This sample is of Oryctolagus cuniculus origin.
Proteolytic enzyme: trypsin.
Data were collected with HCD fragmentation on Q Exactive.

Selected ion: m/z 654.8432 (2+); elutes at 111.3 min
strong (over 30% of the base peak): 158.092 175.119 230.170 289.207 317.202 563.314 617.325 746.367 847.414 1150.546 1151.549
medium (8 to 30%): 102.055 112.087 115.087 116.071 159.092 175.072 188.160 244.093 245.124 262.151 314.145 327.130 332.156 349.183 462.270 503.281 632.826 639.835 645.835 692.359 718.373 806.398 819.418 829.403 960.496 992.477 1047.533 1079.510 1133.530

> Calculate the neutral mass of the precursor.
Applying (m/z − 1.00728) × 2 yields 1307.672 Da.

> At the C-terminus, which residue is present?
Arginine, symbol R.

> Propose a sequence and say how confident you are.
#1 (+229.16)-SWNETLSSR | almost certain

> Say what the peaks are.
230.170 -> cleaved tag, 175.119 -> y1, 746.367 -> b4, 158.092 -> y1-NH3, 847.414 -> b5, 317.202 -> b1, 563.314 -> y5, 617.325 -> b3, 289.207 -> a1, 245.124 -> y2-NH3, 806.398 -> y7, 159.092 -> W immonium, 645.835 -> p-H2O++, 262.151 -> y2, 332.156 -> y3-NH3, 503.281 -> b2, 112.087 -> R-NH3 immonium, 829.403 -> b5-H2O, 102.055 -> E immonium, 992.477 -> y8, 960.496 -> b6, 349.183 -> y3, 692.359 -> y6, 718.373 -> a4, 819.418 -> a5, 244.093 -> internal NE, 462.270 -> y4, 175.072 -> internal SS, 1047.533 -> b7

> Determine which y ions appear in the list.
y1, y2, y3, y4, y5, y6, y7 and y8.

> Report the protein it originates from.
ATP synthase peripheral stalk subunit d (ATP5PD, G1T9N2), residues 33 to 41.

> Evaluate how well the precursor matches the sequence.
We calculate m/z 654.8409, so the error is +3.5 ppm.